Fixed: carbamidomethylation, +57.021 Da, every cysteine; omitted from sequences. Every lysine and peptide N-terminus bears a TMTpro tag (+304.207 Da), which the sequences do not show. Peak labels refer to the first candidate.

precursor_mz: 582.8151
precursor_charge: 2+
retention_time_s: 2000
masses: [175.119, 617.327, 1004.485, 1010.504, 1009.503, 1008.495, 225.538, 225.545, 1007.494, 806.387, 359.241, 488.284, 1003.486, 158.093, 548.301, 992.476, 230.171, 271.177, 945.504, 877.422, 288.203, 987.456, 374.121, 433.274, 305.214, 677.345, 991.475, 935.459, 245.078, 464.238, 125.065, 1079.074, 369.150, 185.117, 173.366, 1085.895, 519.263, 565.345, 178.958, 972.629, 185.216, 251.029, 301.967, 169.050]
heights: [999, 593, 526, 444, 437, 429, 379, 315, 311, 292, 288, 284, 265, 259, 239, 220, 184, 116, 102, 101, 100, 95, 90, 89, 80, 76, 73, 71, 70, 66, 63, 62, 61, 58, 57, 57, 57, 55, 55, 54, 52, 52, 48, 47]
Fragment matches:
| m/z | ion |
|---|---|
| 175.119 | y1 |
| 617.327 | y5 |
| 806.387 | b4 |
| 359.241 | y3 |
| 488.284 | y4 |
| 158.093 | y1-NH3 |
| 548.301 | b2 |
| 271.177 | y2-NH3 |
| 877.422 | b5 |
| 288.203 | y2 |
| 374.121 | int DEE |
| 433.274 | b1 |
| 305.214 | tag ion |
| 677.345 | b3 |
| 245.078 | int DE |
Best match: QDEEALR 99%
Formula: C42[13C]7H82N12[15N]2O18; Calculated mass: 1163.6107 Da; Precursor mass error: +4.2 ppm; Intensity explained: 44%; Bonds covered: 6 of 6; Protein: TBC1 domain family, member 16 (Tbc1d16, M0R716); Position in protein: 89-95; Protein's organism: Rattus norvegicus

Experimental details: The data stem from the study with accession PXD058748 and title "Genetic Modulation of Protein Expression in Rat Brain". The specimen is from Rattus norvegicus. Conditions of this sample: material: whole brain. The peptides result from digestion with trypsin. Acquisition: HCD on Orbitrap Fusion.